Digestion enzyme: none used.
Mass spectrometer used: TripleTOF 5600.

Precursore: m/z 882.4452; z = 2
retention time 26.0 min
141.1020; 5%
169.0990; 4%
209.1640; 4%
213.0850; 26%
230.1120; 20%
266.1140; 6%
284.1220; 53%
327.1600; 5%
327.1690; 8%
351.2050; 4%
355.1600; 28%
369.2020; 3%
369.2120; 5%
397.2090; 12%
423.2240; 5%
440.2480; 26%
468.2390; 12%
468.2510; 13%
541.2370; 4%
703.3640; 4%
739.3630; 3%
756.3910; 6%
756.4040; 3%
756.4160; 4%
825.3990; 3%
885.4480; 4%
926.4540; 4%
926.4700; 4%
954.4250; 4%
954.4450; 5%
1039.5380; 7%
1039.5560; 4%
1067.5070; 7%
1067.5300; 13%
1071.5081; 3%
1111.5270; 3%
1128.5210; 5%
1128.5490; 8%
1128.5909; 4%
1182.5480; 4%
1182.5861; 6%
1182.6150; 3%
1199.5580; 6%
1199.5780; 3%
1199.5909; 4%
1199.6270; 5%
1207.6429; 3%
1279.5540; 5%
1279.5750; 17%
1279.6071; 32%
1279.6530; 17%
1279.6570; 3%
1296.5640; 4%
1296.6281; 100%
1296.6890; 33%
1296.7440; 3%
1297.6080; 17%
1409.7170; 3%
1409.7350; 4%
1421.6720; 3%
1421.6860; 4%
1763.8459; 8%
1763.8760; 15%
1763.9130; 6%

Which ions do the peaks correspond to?
1296.6281 y11, 284.1220 b3, 1279.6071 y11-NH3, 355.1600 b4, 440.2480 a5, 213.0850 y2-NH3, 230.1120 y2, 1763.8760 prec, 468.2510 b5, 397.2090 internal PDAL, 1128.5490 y9, 327.1690 a4, 266.1140 b3-H2O, 141.1020 a2, 1421.6860 b13, 1182.5480 y10-NH3, 169.0990 b2, 541.2370 internal PAGWE, 885.4480 y7, 1071.5081 y8, 739.3630 y6-NH3, 1111.5270 y9-NH3, 1409.7170 y12, 1199.5780 y10, 756.4040 y6

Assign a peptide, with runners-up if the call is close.
APDALPAGWEQRELPN
Certainty: confident

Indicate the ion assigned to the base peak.
m/z 1296.6281 is identified as y11, representing the last 11 residues (PAGWEQRELPN), charge 1+.

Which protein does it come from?
NEDD4-like E3 ubiquitin-protein ligase WWP2 (WWP2, O00308), residues 298 to 313.